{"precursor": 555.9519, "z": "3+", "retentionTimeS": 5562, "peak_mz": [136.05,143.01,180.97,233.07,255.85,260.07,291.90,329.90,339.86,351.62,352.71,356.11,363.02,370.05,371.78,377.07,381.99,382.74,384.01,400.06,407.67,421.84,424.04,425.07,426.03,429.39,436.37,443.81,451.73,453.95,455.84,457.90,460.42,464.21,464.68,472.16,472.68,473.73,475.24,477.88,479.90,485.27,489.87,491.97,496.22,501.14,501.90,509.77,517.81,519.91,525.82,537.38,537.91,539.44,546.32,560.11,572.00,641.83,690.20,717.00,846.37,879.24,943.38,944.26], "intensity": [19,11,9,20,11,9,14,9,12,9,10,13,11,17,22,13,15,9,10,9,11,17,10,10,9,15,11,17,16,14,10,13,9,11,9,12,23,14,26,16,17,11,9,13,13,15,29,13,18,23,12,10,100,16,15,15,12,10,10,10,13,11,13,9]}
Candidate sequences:
* M[Oxidation]LDLAYPEEIAKEK - 0.85
Elemental formula: C74H120N16O25S
Theoretical neutral mass: 1664.8331 Da
Precursor error: +0.4 ppm
Explained intensity: 12%
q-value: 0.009
Taxon: Cupriavidus necator
Measured neutral mass: 1664.834 Da
Residues whose order the peaks leave open: M1-Y6, E8-K14
Peak annotations: {"136.05": "imm Y", "233.07": "a2", "424.04": "y7(2+)", "475.24": "y4 or b8(2+)", "846.37": "y7", "943.38": "y8", "944.26": "y8 M+1"}

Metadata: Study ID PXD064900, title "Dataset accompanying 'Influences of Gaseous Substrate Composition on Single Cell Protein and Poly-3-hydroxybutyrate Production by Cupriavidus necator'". Organism: Cupriavidus necator H16. Experimental condition: strain: H16 (ATCC 17699); material: cell pellet; medium: defined minimal medium DSM 55 modified. Proteolysis was carried out with trypsin. Recorded on Orbitrap Fusion Lumos. Expect fragment mass errors of up to 0.5 m/z.